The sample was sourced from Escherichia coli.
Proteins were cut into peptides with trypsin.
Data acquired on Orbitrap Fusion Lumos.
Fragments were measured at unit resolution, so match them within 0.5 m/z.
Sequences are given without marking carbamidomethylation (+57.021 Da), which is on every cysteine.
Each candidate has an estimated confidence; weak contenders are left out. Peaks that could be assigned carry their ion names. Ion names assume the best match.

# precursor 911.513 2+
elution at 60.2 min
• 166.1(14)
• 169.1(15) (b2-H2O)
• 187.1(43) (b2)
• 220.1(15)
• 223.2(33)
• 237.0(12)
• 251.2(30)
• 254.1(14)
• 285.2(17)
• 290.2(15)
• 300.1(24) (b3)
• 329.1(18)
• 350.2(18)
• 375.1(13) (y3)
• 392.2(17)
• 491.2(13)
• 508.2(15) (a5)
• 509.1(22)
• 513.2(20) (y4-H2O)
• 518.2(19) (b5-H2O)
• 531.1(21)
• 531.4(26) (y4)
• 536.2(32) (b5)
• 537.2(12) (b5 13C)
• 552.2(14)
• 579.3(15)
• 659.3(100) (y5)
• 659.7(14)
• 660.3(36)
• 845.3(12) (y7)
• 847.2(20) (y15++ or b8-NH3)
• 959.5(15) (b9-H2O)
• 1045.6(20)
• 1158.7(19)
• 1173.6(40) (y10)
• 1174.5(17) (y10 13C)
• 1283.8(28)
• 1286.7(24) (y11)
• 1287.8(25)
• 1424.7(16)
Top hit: EGLVHISQIADKRVEK - 99%
Modified residues: none | Calculated mass: 1821.0108 Da | Cleavages seen: 8 of 15 | Protein: Polyribonucleotide nucleotidyltransferase (pnp, Q8X9M3) | Residues whose order the peaks leave open: E1-G2, V4-H5, S7-I9, A10-D11, V14-K16